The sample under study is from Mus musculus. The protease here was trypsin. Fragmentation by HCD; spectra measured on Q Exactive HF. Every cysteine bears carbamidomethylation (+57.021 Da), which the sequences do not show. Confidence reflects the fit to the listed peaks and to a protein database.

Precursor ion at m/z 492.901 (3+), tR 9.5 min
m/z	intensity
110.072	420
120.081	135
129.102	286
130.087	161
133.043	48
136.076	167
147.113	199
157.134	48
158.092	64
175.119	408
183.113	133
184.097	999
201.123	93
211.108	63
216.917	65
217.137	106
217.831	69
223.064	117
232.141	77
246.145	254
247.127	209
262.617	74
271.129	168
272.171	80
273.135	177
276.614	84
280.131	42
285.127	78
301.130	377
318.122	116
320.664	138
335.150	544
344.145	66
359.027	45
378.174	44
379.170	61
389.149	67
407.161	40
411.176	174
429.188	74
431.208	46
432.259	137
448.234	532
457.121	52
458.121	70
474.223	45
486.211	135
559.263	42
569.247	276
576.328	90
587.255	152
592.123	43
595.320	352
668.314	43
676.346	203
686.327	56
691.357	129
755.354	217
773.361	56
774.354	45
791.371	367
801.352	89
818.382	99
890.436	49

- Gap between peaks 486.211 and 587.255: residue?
  Taking the difference yields 101.044, in agreement with threonine (T), residue mass 101.048.

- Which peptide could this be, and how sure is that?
  HYQGTVDK[Succinyl]LCR - firm, 99%

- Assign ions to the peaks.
  110.072 is H immonium, 133.043 is C(cam) immonium, 136.076 is Y immonium, 158.092 is y1-NH3, 175.119 is y1, 183.113 is TV-H2O internal, 201.123 is TV internal, 273.135 is a2, 285.127 is b5-H2O++, 301.130 is b2, 318.122 is y2-NH3, 335.150 is y2, 344.145 is DK[Succinyl] internal, 411.176 is b3-H2O, 429.188 is b3, 431.208 is y3-NH3, 448.234 is y3, 486.211 is b4, 559.263 is a5, 569.247 is b5-H2O, 587.255 is b5, 668.314 is b6-H2O, 676.346 is y4, 686.327 is b6, 773.361 is y5-H2O, 791.371 is y5, 801.352 is b7, 890.436 is y6

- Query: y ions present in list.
  y1, y2, y3, y4, y5 and y6.

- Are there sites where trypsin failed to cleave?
  Missed sites: 0.

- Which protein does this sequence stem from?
  Syntaxin-binding protein 1 (Stxbp1, O08599), residues 357 to 367.